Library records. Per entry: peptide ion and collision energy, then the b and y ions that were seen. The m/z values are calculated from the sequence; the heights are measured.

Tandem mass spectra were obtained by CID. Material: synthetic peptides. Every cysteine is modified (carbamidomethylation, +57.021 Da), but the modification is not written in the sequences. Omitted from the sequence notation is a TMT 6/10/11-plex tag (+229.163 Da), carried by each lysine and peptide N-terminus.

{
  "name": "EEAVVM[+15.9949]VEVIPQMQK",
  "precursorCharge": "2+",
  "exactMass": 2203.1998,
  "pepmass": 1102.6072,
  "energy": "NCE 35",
  "mzs": [1716.959, 1645.922, 1546.853, 1447.785, 1344.728, 1300.750, 1231.644, 1201.681, 1132.576, 1072.639, 1003.533, 973.570, 904.465, 860.486, 858.983, 757.429, 658.361, 635.375, 601.344, 559.292, 504.334, 488.255, 376.276, 359.213],
  "intensities": [16, 16, 62, 78, 359, 78, 203, 156, 94, 140, 125, 219, 94, 999, 31, 234, 203, 47, 94, 125, 16, 78, 47, 16],
  "ann": ["y13", "y12", "y11", "y10", "b10", "y9", "b9", "y8", "b8", "y7", "b7", "y6", "b6", "y5", "y13++", "b5", "b4", "y3", "y8++", "b3", "y2", "b2", "y1", "b1"]
}

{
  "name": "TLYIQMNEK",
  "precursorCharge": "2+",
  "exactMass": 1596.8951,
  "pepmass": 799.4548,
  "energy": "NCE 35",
  "mzs": [1267.692, 1222.634, 1154.608, 1093.591, 991.544, 979.548, 878.460, 848.508, 750.402, 720.449, 619.361, 607.365, 505.318, 444.302, 376.276, 375.704, 331.218],
  "intensities": [360, 440, 629, 150, 729, 210, 729, 509, 729, 999, 340, 879, 200, 430, 599, 30, 270],
  "ann": ["y8", "b8", "y7", "b7", "y6", "b6", "y5", "b5", "y4", "b4", "y3", "b3", "y2", "b2", "y1", "y4++", "b1"]
}

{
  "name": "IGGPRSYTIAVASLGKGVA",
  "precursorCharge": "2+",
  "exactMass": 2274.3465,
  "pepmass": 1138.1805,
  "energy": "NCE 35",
  "mzs": [1933.107, 1672.958, 1615.937, 1565.910, 1502.853, 1478.878, 1415.821, 1344.784, 1315.815, 1245.715, 1214.767, 1174.678, 1101.683, 1093.657, 1061.594, 1044.123, 1030.646, 1015.612, 967.057, 960.546, 938.546, 931.577, 910.036, 861.509, 860.540, 836.983, 797.483, 773.508, 751.930, 710.451, 708.414, 672.896, 660.424, 658.411, 623.361, 603.403, 587.843, 457.297, 400.276, 343.254],
  "intensities": [40, 70, 130, 40, 70, 30, 170, 160, 50, 90, 50, 70, 160, 999, 100, 519, 180, 689, 60, 50, 50, 240, 50, 60, 220, 30, 20, 110, 20, 30, 30, 20, 200, 10, 20, 60, 10, 30, 20, 20],
  "ann": ["y18", "b15", "b14", "y14", "b13", "y13", "b12", "b11", "y12", "b10", "y11", "b9", "y10", "b18++", "b8", "b17++", "y9", "b16++", "y18++", "b7", "y17++", "y8", "y16++", "y15++", "y7", "b15++", "b6", "y6", "b13++", "b5", "b12++", "b11++", "y5", "y12++", "b10++", "y4", "b9++", "b3", "b2", "b1"]
}

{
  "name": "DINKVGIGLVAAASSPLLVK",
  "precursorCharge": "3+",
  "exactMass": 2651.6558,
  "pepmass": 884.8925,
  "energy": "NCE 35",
  "mzs": [1454.914, 1368.861, 1284.809, 1198.756, 1185.740, 1154.740, 1139.201, 1114.703, 1089.667, 1043.666, 1033.125, 1028.651, 972.629, 929.582, 928.056, 841.024, 805.506, 798.565, 769.987, 734.469, 701.512, 684.934, 628.392, 599.882, 588.428, 543.340, 514.829, 475.344, 465.295, 376.276, 345.197],
  "intensities": [20, 10, 40, 30, 160, 40, 150, 160, 180, 240, 120, 20, 370, 70, 360, 999, 839, 779, 719, 699, 30, 460, 180, 110, 90, 60, 30, 120, 30, 130, 20],
  "ann": ["y13", "b9", "y11", "b7", "y10", "y19++", "b19++", "y9", "b18++", "y8", "b17++", "b5", "y7", "b4", "b15++", "b13++", "b12++", "y5", "b11++", "b10++", "y4", "b9++", "b8++", "b7++", "y3", "b6++", "b5++", "y2", "b4++", "y1", "b1"]
}

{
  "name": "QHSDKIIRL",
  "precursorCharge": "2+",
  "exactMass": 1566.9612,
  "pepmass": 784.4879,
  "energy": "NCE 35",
  "mzs": [1280.773, 1210.747, 1167.689, 1073.688, 1054.605, 986.656, 871.629, 718.941, 697.347, 640.890, 605.877, 584.348, 582.320, 537.348, 527.806, 514.371, 495.288, 436.318, 401.287, 358.229, 288.203],
  "intensities": [40, 160, 30, 90, 30, 40, 819, 330, 999, 70, 60, 70, 40, 30, 30, 30, 60, 70, 20, 120, 20],
  "ann": ["b7", "y8", "b6", "y7", "b5", "y6", "y5", "b8++", "b4", "b7++", "y8++", "b6++", "b3", "y7++", "b5++", "y4", "b2", "y5++", "y3", "b1", "y2"]
}

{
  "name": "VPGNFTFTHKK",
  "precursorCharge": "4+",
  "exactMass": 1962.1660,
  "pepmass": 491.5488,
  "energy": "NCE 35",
  "mzs": [1093.588, 992.540, 845.472, 744.424, 683.916, 615.827, 610.382, 597.356, 559.858, 545.652, 529.973, 486.324, 483.313, 456.280, 435.800, 407.257, 376.276, 373.574, 367.270, 329.239, 324.552, 290.869],
  "intensities": [20, 10, 80, 120, 30, 30, 470, 410, 999, 60, 250, 290, 689, 150, 509, 140, 200, 210, 260, 130, 130, 130],
  "ann": ["b8", "b7", "b6", "b5", "y7++", "b9++", "y6++", "b4", "y5++", "y10+++", "b10+++", "y4++", "b3", "y7+++", "y3++", "y6+++", "y1", "y5+++", "y2++", "b1", "y4+++", "y3+++"]
}

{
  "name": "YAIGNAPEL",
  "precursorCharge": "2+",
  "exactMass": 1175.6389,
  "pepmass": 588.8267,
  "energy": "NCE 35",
  "mzs": [1045.552, 819.456, 748.419, 713.383, 634.376, 600.299, 577.355, 543.277, 464.271, 429.234, 393.234, 358.197],
  "intensities": [30, 999, 100, 40, 10, 50, 80, 10, 50, 90, 20, 719],
  "ann": ["b8", "b6", "b5", "y7", "b4", "y6", "b3", "y5", "b2", "y4", "b1", "y3"]
}

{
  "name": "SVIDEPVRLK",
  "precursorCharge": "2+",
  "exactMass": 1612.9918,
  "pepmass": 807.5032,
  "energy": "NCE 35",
  "mzs": [1297.804, 1238.731, 1198.736, 1125.646, 1085.652, 970.625, 969.545, 841.582, 773.424, 744.529, 649.406, 645.461, 644.382, 619.869, 563.327, 543.329, 529.355, 489.360, 485.816, 421.295, 416.271, 376.276, 317.202],
  "intensities": [50, 40, 120, 50, 130, 919, 60, 370, 260, 20, 20, 230, 999, 30, 60, 30, 100, 80, 370, 110, 110, 80, 80],
  "ann": ["y9", "b9", "y8", "b8", "y7", "y6", "b7", "y5", "b5", "y4", "y9++", "y3", "b4", "b9++", "b8++", "y7++", "b3", "y2", "y6++", "y5++", "b2", "y1", "b1"]
}